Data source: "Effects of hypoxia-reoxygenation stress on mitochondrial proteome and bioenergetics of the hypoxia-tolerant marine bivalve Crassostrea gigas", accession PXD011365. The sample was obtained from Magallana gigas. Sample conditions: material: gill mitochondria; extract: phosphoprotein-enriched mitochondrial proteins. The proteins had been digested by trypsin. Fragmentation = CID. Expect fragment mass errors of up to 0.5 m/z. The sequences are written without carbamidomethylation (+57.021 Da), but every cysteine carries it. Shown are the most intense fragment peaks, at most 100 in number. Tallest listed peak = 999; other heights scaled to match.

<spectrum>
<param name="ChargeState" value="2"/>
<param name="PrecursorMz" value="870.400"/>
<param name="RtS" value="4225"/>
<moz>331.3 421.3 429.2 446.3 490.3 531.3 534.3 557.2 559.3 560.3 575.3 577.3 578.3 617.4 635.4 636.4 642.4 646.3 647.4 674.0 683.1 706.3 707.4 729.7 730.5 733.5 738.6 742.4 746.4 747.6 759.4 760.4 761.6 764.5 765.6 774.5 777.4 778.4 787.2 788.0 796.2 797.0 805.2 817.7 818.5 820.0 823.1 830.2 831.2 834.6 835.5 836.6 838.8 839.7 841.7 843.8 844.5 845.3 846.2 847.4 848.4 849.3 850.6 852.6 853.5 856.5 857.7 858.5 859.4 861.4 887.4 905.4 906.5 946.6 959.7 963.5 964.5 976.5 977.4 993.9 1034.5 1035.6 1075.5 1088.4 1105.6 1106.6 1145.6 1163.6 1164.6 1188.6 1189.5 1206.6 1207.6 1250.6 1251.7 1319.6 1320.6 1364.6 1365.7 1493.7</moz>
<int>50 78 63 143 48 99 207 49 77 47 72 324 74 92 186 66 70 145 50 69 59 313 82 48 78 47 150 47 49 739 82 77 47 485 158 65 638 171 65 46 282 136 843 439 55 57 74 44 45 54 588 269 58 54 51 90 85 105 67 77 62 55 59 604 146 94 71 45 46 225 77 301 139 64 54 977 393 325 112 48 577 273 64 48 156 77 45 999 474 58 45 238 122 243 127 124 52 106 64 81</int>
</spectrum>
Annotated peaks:
* 490.3 = y4
* 577.3 = y5 +S
* 706.3 = y6 +E
* 777.4 = y7 +A
* 905.4 = y8 +Q
* 976.5 = y9 +A
* 1105.6 = y10 +E
* 1206.6 = y11 +T
* 1319.6 = y12 +L
* 421.3 = b3 +KYE
* 534.3 = b4 +L
* 635.4 = b5 +T
* 764.5 = b6 +E
* 835.5 = b7 +A
* 963.5 = b8 +Q
* 1034.5 = b9 +A
* 1163.6 = b10 +E
* 1250.6 = b11 +S
* 1364.6 = b12 +N
* 1493.7 = b13 +E
* 747.6 = b13^2
* 805.2 = b14^2 +D
* 559.3 = y5-18
* 759.4 = y7-18
* 887.4 = y8-18
* 1188.6 = y11-18
* 617.4 = b5-18
* 746.4 = b6-18
* 1145.6 = b10-18
* 861.4 = p-18^2
* 578.3 = y5 M+1
* 636.4 = b5 M+1
* 707.4 = y6 M+1
* 765.6 = b6 M+1
* 778.4 = y7 M+1
* 836.6 = b7 M+1
* 906.5 = y8 M+1
* 964.5 = b8 M+1
* 977.4 = y9 M+1
* 1035.6 = b9 M+1
* 1106.6 = y10 M+1
* 1164.6 = b10 M+1
* 1207.6 = y11 M+1
* 1251.7 = b11 M+1
* 1320.6 = y12 M+1
* 1365.7 = b12 M+1
Possible peptides:
- KYELTEAQAESNEDL - very high, 99%
Mods: none
Molecular formula: C73H114N18O31
Calculated mass: 1738.7897 Da
Cleavages seen: 12 of 14
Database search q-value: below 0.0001